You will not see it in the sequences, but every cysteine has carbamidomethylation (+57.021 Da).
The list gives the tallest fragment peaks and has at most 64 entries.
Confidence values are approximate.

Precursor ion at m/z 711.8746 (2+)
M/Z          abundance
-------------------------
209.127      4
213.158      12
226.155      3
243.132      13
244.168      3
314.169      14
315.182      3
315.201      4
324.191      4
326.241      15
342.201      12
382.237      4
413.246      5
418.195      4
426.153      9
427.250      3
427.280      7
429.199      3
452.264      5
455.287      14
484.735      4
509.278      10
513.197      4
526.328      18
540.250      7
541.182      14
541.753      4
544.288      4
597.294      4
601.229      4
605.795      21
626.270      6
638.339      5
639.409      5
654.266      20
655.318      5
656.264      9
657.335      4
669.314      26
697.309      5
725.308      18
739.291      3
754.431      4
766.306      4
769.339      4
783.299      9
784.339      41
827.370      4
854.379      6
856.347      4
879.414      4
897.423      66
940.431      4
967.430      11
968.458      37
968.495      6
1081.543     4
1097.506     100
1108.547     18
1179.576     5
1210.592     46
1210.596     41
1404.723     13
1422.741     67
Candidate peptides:
1. IVIEAIDCGHAPK (99%)
PTMs: only the fixed ones
Chemical formula: C62H103N17O19S
Calculated monoisotopic mass: 1421.7337 Da
Mass error: +0.7 ppm
Backbone bonds with an ion: 10 of 12
Protein match: 23S rRNA methyltransferase (CCNA_01245, A0A0H3C6W2)
Residues: 39-51
Taxon: Caulobacter vibrioides
Precursor neutral mass: 1421.735 Da
Labelled peaks:
| m/z | ion |
|---|---|
| 213.158 | b2 |
| 226.155 | y2-H2O |
| 243.132 | int(IE) |
| 244.168 | y2 |
| 314.169 | int(IEA) |
| 315.201 | y3 |
| 324.191 | int(VIE-H2O) |
| 326.241 | b3 |
| 342.201 | int(VIE) |
| 426.153 | int(CGHA) |
| 429.199 | int(EAID) |
| 452.264 | y4 |
| 455.287 | b4 |
| 484.735 | y9 2+ |
| 509.278 | y5 |
| 526.328 | b5 |
| 540.250 | y10-H2O 2+ |
| 597.294 | y11-NH3 2+ |
| 605.795 | y11 2+ |
| 639.409 | b6 |
| 669.314 | y6 |
| 754.431 | b7 |
| 784.339 | y7 |
| 879.414 | y8-H2O |
| 897.423 | y8 |
| 968.458 | y9 |
| 1097.506 | y10 |
| 1108.547 | b10 |
| 1179.576 | b11 |
| 1210.592 | y11 |
| 1422.741 | precursor |

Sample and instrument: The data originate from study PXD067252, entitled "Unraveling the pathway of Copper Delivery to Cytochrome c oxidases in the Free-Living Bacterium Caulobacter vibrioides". Organism: Caulobacter vibrioides NA1000. Conditions of this sample: strain: NA1000; material: whole cells. Digest: trypsin. Acquired on timsTOF Pro.